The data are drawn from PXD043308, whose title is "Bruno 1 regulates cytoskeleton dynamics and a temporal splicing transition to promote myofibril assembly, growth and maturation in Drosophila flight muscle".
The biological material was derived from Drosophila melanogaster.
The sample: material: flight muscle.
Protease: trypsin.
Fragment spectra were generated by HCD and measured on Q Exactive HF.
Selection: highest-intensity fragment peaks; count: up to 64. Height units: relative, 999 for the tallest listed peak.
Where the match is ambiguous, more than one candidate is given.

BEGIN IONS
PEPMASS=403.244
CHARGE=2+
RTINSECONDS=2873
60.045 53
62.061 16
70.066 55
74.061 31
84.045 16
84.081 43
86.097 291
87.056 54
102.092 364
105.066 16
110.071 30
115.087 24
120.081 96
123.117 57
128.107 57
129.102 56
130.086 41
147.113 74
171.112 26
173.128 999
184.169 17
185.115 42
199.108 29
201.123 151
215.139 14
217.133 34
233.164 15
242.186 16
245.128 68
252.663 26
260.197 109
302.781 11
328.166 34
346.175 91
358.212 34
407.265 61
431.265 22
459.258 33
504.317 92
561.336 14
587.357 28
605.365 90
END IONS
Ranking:
1) SITPFLK: secure, 99%
Theoretical neutral mass: 804.4745 Da
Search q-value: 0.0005
From protein: Stretchin-Mlck, isoform R (Strn-Mlck, A1ZA73)
Protein positions: 76-82
Species: Drosophila melanogaster
Neutral mass: 804.473 Da
Residues the ladder does not order: S1-I2
Peak annotations:
| m/z | ion |
|---|---|
| 173.128 | a2 |
| 86.097 | imm. L/I |
| 201.123 | b2 |
| 260.197 | y2 |
| 120.081 | imm. F |
| 504.317 | y4 |
| 346.175 | internal TPF |
| 605.365 | y5 |
| 147.113 | y1 |
| 245.128 | internal PF |
| 407.265 | y3 |
| 129.102 | y1-H2O |
| 70.066 | imm. P |
| 60.045 | a1 |
| 84.081 | imm. K-NH3 |
| 130.086 | y1-NH3 |
| 358.212 | internal PFL |
| 328.166 | internal TPF-H2O |
| 217.133 | internal PF-CO |
| 459.258 | internal ITPF |
| 74.061 | imm. T |
| 199.108 | internal TP |
| 587.357 | y5-H2O |
| 252.663 | y4^2 |
| 171.112 | internal TP-CO |
| 242.186 | y2-H2O |
| 215.139 | internal IT |